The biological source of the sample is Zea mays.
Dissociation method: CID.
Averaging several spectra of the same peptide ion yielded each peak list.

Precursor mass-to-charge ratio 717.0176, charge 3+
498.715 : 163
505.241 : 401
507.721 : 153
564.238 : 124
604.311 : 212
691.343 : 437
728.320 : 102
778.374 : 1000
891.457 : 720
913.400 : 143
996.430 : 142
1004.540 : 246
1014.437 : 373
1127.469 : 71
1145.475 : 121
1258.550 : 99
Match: DPWLTDGQTMIISSVWGSR
P(correct): 99%
Other possibilities: none found
Mods: none | Calculated mass: 2148.0310 Da | Matched intensity: 90% | Backbone bonds with an ion: 9 of 18 | Residues the ladder does not order: D1-D6, G7-Q8, W16-R19
Peak identities: 505.24 [y(4)] | 604.31 [y(5)] | 691.34 [y(6)] | 728.32 [b(6)] | 778.37 [y(7)] | 891.46 [y(8)] | 913.40 [b(8)] | 996.43 [b(9)-H2O] | 1004.54 [y(9)] | 1014.44 [b(9)] | 1127.47 [b(10)-H2O] | 1145.48 [b(10)] | 1258.55 [b(11)]